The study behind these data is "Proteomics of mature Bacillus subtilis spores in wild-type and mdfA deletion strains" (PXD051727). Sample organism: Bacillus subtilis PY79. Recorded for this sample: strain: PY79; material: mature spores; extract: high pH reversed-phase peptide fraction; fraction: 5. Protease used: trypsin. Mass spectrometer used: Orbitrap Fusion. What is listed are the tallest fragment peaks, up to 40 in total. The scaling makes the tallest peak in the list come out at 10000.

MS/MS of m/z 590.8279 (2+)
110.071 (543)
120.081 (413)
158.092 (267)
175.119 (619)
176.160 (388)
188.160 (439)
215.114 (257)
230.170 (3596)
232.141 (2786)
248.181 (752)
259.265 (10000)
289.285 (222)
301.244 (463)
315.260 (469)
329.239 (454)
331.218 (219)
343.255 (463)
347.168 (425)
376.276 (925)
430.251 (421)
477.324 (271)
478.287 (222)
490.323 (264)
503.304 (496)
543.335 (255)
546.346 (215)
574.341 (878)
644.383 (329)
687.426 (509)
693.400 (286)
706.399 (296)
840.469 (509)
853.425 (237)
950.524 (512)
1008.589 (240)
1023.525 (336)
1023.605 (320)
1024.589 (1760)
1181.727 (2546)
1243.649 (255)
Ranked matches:
#1 (+229.16)-VSSALFN(+0.98)GR | 0.99
Modified residues: a TMT 6/10/11-plex tag on the N-terminus and deamidation on N7
Calculated monoisotopic mass: 1179.6451 Da
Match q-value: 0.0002
Protein: Spore germination protein A1 (gerAA, P07868)
Species: Bacillus subtilis
Residues the ladder does not order: none
Marked peaks:
230.170 whole tag
232.141 y_2
574.341 b_4
175.119 y_1
687.426 b_5
503.304 b_3
301.244 a_1
329.239 b_1
347.168 y_3
120.081 immonium F
158.092 y_1-NH3
215.114 y_2-NH3
546.346 a_4